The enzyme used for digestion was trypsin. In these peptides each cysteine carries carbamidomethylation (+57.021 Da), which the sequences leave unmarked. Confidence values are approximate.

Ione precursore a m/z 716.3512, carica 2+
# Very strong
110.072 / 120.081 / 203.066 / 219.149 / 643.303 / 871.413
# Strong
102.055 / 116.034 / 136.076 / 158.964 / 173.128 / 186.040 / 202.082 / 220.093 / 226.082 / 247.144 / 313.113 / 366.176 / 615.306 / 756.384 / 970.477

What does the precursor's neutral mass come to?
That works out to 1430.688 Da: (m/z − 1.00728) × 2.

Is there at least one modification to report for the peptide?
Nope.

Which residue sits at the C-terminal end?
S, serine.

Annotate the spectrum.
220.093 [y2 +NS] | 247.144 [b2 +VF] | 643.303 [b5 +MQH] | 756.384 [b6 +I] | 871.413 [b7 +D] | 970.477 [b8 +V] | 202.082 [y2-H2O] | 203.066 [y2-NH3] | 219.149 [a2] | 615.306 [a5] | 366.176 [int HID] | 102.055 [imm. E] | 110.072 [imm. H] | 120.081 [imm. F]

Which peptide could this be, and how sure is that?
* VFMQHIDVLENS, probability 0.99

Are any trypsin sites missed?
No.

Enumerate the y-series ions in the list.
y2.

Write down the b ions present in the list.
b2, b5, b6, b7 and b8.

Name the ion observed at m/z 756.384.
m/z 756.384: b6, the first 6 residues (VFMQHI), charge 1+.